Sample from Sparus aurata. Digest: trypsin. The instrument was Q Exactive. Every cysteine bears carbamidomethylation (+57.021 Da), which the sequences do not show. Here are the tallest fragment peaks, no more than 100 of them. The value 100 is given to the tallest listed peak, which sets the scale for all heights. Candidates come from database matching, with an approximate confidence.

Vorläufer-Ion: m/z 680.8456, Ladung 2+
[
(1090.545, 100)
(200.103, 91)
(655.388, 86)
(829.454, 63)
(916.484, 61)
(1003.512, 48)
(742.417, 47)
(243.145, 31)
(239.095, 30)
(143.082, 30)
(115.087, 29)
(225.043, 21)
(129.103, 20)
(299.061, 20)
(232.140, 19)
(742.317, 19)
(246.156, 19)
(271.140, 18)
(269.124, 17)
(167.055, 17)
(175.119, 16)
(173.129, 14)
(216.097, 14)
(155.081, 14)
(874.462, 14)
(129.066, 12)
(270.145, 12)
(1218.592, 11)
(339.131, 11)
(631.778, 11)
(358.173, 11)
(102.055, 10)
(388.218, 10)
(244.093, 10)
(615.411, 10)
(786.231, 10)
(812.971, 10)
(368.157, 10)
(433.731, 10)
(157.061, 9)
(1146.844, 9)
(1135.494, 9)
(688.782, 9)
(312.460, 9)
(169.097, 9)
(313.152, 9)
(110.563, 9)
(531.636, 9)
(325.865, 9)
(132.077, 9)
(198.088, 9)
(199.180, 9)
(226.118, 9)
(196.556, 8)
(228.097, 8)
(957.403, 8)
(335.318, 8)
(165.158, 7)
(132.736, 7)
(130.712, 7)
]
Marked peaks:
175.119,y(1)+ +R
246.156,y(2)+ +A
655.388,y(6)+
742.417,y(7)+ +S
829.454,y(8)+ +S
916.484,y(9)+ +S
1003.512,y(10)+ +S
1090.545,y(11)+ +S
143.082,b(2)+ +AA
200.103,b(3)+ +G
271.140,b(4)+ +A
358.173,b(5)+ +S
115.087,a(2)+
243.145,a(4)+
129.066,int. AG
169.097,int. PA
198.088,int. GAS-H2O
216.097,int. GAS
Ranking:
1) AAGASSSSSPAQLAR (99%)
Elemental formula: C54H93N19O22; Intensity explained: 59%; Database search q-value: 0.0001; Source protein: DENN domain containing 4C (DENND4C, A0A671YX40); Residues: 734-748; Taxon: Sparus aurata; Precursor neutral mass: 1359.677 Da; Residues whose order the peaks leave open: P10-L13